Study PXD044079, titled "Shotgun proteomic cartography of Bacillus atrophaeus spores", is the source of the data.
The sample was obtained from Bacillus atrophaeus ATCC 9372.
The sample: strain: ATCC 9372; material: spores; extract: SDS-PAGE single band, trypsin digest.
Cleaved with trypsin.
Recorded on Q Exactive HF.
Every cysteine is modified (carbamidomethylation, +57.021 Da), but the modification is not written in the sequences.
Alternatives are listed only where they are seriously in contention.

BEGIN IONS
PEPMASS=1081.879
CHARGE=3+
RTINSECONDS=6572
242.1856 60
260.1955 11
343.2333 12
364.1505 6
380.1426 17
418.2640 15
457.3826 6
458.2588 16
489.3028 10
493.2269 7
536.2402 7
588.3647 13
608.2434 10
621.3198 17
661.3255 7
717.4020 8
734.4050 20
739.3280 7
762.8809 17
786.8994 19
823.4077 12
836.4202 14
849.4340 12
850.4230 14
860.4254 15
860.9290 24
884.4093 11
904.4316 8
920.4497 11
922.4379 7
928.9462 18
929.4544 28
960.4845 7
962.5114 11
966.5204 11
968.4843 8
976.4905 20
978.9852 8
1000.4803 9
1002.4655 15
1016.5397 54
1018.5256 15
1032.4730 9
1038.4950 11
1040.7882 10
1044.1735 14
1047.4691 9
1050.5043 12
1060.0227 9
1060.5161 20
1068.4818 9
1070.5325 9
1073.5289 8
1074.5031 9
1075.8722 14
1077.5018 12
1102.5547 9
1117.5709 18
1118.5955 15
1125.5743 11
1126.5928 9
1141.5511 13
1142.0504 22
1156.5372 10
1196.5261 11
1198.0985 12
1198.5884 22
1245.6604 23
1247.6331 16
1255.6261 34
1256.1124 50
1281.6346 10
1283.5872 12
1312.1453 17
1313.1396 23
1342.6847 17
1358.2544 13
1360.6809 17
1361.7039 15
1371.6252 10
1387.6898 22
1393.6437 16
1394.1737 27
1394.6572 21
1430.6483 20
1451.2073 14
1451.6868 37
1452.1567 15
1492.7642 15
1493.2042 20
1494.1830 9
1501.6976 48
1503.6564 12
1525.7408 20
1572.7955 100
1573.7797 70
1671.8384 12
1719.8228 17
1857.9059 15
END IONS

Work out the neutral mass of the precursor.
3242.615 Da = 3 × (m/z − 1.00728).

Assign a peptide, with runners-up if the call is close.
LKTDYIDLYYVHFPDDKTPMAEVAGTLK (confidence 0.99)

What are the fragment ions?
b2 242.1856
y2 260.1955
b3 343.2333
int(TDY) 380.1426
y4 418.2640
b4 458.2588
y5 489.3028
int(TDYI) 493.2269
y6 588.3647
b5 621.3198
y7 717.4020
b6 734.4050
b12^2+ 762.8809
y15^2+ 786.8994
b13^2+ 836.4202
b7 849.4340
y16^2+ 860.4254
y16^2+ 13C 860.9290
y17-NH3^2+ 920.4497
y17^2+ 928.9462
y17^2+ 13C 929.4544
b8 962.5114
y10 1016.5397
y19^2+ 1060.0227
y19^2+ 13C 1060.5161
p-H2O^3+ 1075.8722
y11 1117.5709
b9 1125.5743
y20^2+ 1141.5511
y20^2+ 13C 1142.0504
y21^2+ 1198.0985
y12 1245.6604
y22^2+ 1255.6261
y23^2+ 1312.1453
y13-H2O 1342.6847
y13 1360.6809
b11 1387.6898
y25^2+ 1451.2073
y26-NH3^2+ 1493.2042
y26^2+ 1501.6976
y15 1572.7955
b13 1671.8384
y16 1719.8228

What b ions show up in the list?
b2, b3, b4, b5, b6, b7, b8, b9, b11, b12 and b13.

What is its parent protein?
Ion channel associated enzyme (BATR1942_20010, A0ABM5M4F4), residues 116 to 143.